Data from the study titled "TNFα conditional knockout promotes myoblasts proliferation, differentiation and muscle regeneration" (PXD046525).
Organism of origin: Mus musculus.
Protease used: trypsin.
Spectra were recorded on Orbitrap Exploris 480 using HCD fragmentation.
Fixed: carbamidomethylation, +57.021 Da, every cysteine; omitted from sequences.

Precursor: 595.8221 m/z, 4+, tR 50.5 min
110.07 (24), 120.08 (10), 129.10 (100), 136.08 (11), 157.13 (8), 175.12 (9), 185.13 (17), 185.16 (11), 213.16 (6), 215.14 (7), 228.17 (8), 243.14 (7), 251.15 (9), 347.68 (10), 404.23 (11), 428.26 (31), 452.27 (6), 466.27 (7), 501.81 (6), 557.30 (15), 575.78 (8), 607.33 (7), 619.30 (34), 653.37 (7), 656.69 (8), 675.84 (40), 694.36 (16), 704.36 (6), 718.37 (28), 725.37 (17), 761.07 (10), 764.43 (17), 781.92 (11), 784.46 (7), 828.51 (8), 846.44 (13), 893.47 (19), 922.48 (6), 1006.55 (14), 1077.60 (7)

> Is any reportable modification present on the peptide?
None.

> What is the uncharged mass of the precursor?
A neutral mass of 2379.259 Da follows from (m/z − 1.00728) × 4.

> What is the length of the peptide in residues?
Residues: 21.

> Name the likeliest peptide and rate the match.
VKADFKELVLSNNDLHEPGVR
Posterior probability: 0.99
Other contenders: none found

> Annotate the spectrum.
y1 +R at 175.12; y4 +PGV at 428.26; y5 +E at 557.30; y6 +H at 694.36; y6++ at 347.68; y7++ +L at 404.23; y8 +D at 922.48; y10++ +NN at 575.78; y11++ +S at 619.30; y12++ +L at 675.84; y13++ +V at 725.37; y14++ +L at 781.92; y15++ +E at 846.44; y16+++ +K at 607.33; y19+++ +ADF at 718.37; y20+++ +K at 761.07; b2 +VK at 228.17; b8++ at 466.27; LV-CO internal at 185.16; LV internal at 213.16; EL-CO internal at 215.14; EL internal at 243.14; LH internal at 251.15; imm H at 110.07; imm F at 120.08
Probable second peptide in the scan: IALEGANVIYK [z=2] - b2 at 185.13; y7 at 764.43; y8 at 893.47; y9 at 1006.55; y10 at 1077.60